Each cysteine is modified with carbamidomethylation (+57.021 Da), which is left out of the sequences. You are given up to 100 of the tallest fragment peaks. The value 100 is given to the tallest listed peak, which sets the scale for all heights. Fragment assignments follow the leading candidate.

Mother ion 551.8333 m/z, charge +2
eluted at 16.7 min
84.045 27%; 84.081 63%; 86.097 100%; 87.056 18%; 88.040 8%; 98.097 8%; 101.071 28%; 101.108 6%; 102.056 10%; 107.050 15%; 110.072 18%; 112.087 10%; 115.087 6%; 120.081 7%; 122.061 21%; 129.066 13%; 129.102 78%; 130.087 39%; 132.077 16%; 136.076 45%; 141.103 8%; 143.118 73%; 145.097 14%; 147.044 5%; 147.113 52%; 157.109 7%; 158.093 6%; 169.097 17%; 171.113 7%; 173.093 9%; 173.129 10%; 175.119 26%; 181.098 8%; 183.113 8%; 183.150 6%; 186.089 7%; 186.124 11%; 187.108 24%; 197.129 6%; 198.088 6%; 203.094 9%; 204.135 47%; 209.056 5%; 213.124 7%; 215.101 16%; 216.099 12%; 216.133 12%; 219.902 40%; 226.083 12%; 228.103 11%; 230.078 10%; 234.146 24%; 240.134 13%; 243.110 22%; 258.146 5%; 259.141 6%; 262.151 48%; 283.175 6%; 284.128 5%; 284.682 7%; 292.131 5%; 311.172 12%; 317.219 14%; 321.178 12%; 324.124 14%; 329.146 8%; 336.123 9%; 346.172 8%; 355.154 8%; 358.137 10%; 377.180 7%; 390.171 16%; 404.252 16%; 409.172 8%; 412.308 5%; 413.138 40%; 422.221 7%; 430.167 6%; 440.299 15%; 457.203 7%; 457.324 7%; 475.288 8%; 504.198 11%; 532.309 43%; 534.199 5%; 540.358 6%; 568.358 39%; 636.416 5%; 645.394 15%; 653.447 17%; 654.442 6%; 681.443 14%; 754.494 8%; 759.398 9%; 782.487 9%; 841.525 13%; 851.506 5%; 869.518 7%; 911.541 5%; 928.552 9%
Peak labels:
  84.045 imm(Q-NH3)
  84.081 imm(K-NH3)
  86.097 imm(L/I)
  101.071 imm(Q)
  101.108 imm(K)
  112.087 imm(R-NH3)
  129.102 y1-H2O
  130.087 y1-NH3
  147.113 y1
  216.133 y2-H2O
  234.146 y2
  284.682 b5^2+
  321.178 y3
  422.221 y4
  440.299 b4
  540.358 a5
  568.358 b5
  653.447 a6
  681.443 b6
  754.494 a7
  782.487 b7
  841.525 a8
  851.506 b8-H2O
  869.518 b8
  928.552 y9-H2O
Potential peptides:
  RLGLQLTSSK - very strong
Elemental formula: C47H87N15O15
Calculated monoisotopic mass: 1101.6506 Da
Error: +1.3 ppm
Intensity explained: 37%
Cleavages seen: 6 of 9
Organism: Saccharomyces cerevisiae
Observed mass: 1101.652 Da
Residues whose order the peaks leave open: R1-L4

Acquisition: The specimen is from Saccharomyces cerevisiae. Sample conditions: strain: BY4741; material: anti-HA immunoprecipitate of cell lysate; genotype: rub1 deletion expressing HA-tagged P. falciparum NEDD8; treatment: anti-HA immunoprecipitation; medium: YPD; extract: in-gel tryptic digest. The peptides come from proteins digested with trypsin. Data were collected with HCD fragmentation on Q Exactive HF.